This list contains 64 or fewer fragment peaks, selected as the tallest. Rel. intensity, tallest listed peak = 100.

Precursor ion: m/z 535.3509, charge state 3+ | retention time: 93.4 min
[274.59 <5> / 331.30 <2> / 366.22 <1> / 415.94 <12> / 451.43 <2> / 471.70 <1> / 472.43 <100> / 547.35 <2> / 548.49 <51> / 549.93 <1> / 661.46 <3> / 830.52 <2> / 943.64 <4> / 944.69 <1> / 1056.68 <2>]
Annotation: 274.59 is y2++ | 331.30 is y3++ | 415.94 is b5++ | 451.43 is y1 | 472.43 is b6++ | 548.49 is y2 | 661.46 is y3 | 830.52 is b5 | 943.64 is b6 | 944.69 is y6 | 1056.68 is b7
Match: (+304.21)-NIQAVLLPK(+304.21) (99%)
Molecular formula: C62[13C]14H132N14[15N]4O18; Precursor mass error: -0.6 ppm; Intensity explained: 97%; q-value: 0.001; Precursor neutral mass: 1603.031 Da; Termini: one end was not made by the enzyme; Order not shown by the fragments: N1-Q3, A4-V5

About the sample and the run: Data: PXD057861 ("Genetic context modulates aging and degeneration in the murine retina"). The sample was taken from Mus musculus. Sample conditions: material: retina; mixed conditions: nine mouse strains at 4, 12 and 18 months, both sexes, plus pooled carrier channel. Protein digestion was performed with trypsin. Acquired on Orbitrap Eclipse with CID. MS2 resolution: low (0.5 m/z tolerance).